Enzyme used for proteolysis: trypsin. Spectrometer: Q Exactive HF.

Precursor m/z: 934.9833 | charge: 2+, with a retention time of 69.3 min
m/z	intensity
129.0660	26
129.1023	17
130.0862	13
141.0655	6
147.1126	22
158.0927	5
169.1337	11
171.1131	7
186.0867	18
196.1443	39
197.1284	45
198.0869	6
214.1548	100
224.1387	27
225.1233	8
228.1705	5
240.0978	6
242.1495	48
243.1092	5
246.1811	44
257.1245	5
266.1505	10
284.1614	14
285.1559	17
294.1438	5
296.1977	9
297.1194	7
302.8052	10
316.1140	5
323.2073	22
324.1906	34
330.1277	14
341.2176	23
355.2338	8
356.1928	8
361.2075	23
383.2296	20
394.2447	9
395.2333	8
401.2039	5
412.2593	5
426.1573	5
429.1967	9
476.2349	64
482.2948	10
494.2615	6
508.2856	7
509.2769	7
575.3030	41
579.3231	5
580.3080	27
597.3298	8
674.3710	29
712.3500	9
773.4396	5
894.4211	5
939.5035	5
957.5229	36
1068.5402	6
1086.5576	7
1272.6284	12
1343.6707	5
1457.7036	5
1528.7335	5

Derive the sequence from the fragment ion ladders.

Since the precursor at m/z 934.9833 has charge 2+, its neutral mass is 1867.952 Da.

The y ladder begins at 19.018 (water plus a proton) and is read from the C-terminus:
y1 147.1126: +128.0948 = K
y2 246.1811: +99.0685 = V
y3 361.2075: +115.0264 = D
y4 476.2349: +115.0274 = a gap consistent with D
y5 575.3030: +99.0681 = V
y6 674.3710: +99.0680 = V
y7 773.4396: +99.0686 = V
y9 957.5229: +184.0833 = maybe P + S; order not shown
y10 1086.5576: +129.0347 = E
y(n) 1272.6284: +186.0708 = maybe W, or A + D, or E + G; order not shown
y(n) 1343.6707: +71.0423 = A
y(n) 1457.7036: +114.0329 = N
y(n) 1528.7335: +71.0299 = A
Gap from the last y ion to MH+: 340.23 = unidentified residues

b ions: N-terminus first, starting mass one proton (1.007):
b2 242.1495: +241.1422 = maybe L/I + Q; order not shown
b3 341.2176: +99.0681 = V
b4 412.2593: +71.0417 = A
b6 597.3298: +185.0705 = maybe A + N, or G + Q; order not shown

Sequence with mass gaps: <gap 241.1422>VANA<gap 186.0708>E<gap 184.0833>VVV<gap 115.0274>DVK.

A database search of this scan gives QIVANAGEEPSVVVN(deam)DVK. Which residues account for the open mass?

QI weighs 241.143, for the gap of 241.1422.
GE weighs 186.064, for the gap of 186.0708.
PS weighs 184.085, for the gap of 184.0833.
N(deam) weighs 115.027, for the gap of 115.0274.
Its calculated mass is 1867.953 Da, and the precursor gives 1867.952.

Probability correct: 0.99
Fragment assignments:
214.1548	a_2
476.2349	y_4
242.1495	b_2
246.1811	y_2
575.3030	y_5
957.5229	y_9
324.1906	b_3-17
674.3710	y_6
580.3080	b_6-17
224.1387	b_2-18
129.0660	int(AG)
341.2176	b_3
361.2075	y_3
323.2073	b_3-18
147.1126	y_1
383.2296	int(PSVV)
186.0867	int(AN)
129.1023	y_1-18
285.1559	int(VAN)
330.1277	int(VN(deam)D)
284.1614	int(PSV)
130.0862	y_1-17
1272.6284	y_12
482.2948	int(PSVVV)
266.1505	int(PSV-18)
394.2447	b_4-18
429.1967	int(VVN(deam)D)
225.1233	b_2-17
356.1928	int(VANA)
597.3298	b_6
171.1131	int(VA)
508.2856	b_5-18
1086.5576	y_10
579.3231	b_6-18
257.1245	int(ANA)
1343.6707	y_13
316.1140	int(GEE)
1528.7335	y_15
228.1705	y_2-18
243.1092	int(NAG)
1457.7036	y_14
158.0927	int(AN-28)
773.4396	y_7
412.2593	b_4